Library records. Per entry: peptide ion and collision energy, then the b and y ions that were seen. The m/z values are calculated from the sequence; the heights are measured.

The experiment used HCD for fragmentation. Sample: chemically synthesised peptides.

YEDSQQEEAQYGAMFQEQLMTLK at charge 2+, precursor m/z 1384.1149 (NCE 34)
147.113 44 y1
260.197 43 y2
293.113 100 b2
361.245 44 y3
408.140 31 b3
492.285 56 y4
605.369 33 y5
862.470 42 y7
1137.597 41 y9
1268.638 35 y10
1396.696 29 y12
1559.760 34 y13

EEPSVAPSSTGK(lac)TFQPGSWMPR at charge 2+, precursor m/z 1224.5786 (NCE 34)
175.119 41 y1
259.092 38 b2
272.172 48 y2
403.212 21 y3
676.324 16 y5
830.398 100 y7
958.456 16 y8
1105.525 22 y9
1206.572 30 y10
1564.758 21 y13
1835.875 30 y16

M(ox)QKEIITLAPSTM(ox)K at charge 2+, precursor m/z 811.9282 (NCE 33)
147.113 20 y1
276.101 34 b2
294.148 7 y2
395.196 14 y3
482.228 6 y4
533.239 8 b4
579.281 82 y5
650.318 32 y6
759.407 100 b6
763.402 11 y7